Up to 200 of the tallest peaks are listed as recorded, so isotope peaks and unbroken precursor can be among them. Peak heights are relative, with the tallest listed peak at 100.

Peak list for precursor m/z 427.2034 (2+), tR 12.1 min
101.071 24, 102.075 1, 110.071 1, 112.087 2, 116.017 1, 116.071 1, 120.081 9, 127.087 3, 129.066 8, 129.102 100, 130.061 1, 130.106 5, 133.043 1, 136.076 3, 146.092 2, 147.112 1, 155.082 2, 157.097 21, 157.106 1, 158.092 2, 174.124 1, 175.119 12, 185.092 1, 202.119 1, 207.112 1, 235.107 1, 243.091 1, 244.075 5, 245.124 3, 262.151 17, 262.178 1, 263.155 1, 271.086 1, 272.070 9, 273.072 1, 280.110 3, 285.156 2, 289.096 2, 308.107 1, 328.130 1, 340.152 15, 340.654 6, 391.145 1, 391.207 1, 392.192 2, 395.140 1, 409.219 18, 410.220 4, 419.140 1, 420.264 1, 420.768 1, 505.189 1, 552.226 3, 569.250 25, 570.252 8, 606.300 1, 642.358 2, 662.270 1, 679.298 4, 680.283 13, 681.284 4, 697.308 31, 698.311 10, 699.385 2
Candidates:
- GVQC(+57.02)FSR	0.99
Mods: carbamidomethylation on C4
Elemental formula: C35H56N12O11S
Matched intensity: 86%
Backbone bonds with an ion: 5 of 6
Protein: Green fluorescent protein (GFP, P42212)
Organism: Aequorea victoria
Specificity: one end was not made by the enzyme
Stretches of unproven order: G1-V2
Explained peaks: 101.07 imm(Q), 102.08 imm(Q) 13C, 112.09 imm(R-NH3), 120.08 imm(F), 129.10 a(2), 130.11 a(2) 13C, 133.04 imm(C(cam)), 157.10 b(2), 157.11 y(1)-H2O, 158.09 y(1)-NH3, 175.12 y(1), 207.11 internal FS-CO, 235.11 internal FS, 245.12 y(2)-NH3, 262.15 y(2), 263.16 y(2) 13C, 280.11 internal C(+57.02)F-CO, 285.16 b(3), 289.10 internal QC(+57.02), 308.11 internal C(+57.02)F, 340.15 y(5)-H2O^2, 340.65 y(5)-H2O^2 13C, 391.21 y(3)-H2O, 392.19 y(3)-NH3, 395.14 internal C(+57.02)FS, 409.22 y(3), 410.22 y(3) 13C, 552.23 y(4)-NH3, 569.25 y(4), 570.25 y(4) 13C, 680.28 y(5)-NH3, 681.28 y(5)-NH3 13C, 697.31 y(5), 698.31 y(5) 13C

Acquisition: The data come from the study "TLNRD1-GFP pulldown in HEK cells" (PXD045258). Material from Homo sapiens was analysed. Sample conditions: strain: HEK293T; material: cell lysate; genotype: transient expression of GFP; treatment: GFP bait (control); medium: DMEM with 10% fetal bovine serum; extract: GFP-Trap pulldown. Digest: trypsin. Instrument: Orbitrap Fusion Lumos; fragmentation: HCD.